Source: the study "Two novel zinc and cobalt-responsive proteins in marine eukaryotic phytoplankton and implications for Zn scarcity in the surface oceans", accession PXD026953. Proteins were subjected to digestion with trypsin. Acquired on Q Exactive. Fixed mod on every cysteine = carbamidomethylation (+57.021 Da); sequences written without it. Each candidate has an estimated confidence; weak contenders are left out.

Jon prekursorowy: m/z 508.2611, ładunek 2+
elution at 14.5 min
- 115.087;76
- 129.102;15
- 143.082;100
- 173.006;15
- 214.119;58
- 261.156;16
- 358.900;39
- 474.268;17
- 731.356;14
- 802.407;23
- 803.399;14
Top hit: AAAAEQAAANK [99%]
Mods: none
Molecular formula: C41H70N14O16
Monoisotopic mass: 1014.5094 Da
Mass error: -1.7 ppm
Bond coverage: 4 of 10
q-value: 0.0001
Peak assignments:
- 115.087;76 a2
- 129.102;15 y1-H2O
- 143.082;100 b2
- 173.006;15 none
- 214.119;58 b3
- 261.156;16 y2
- 358.900;39 none
- 474.268;17 y5
- 731.356;14 none
- 802.407;23 y8
- 803.399;14 none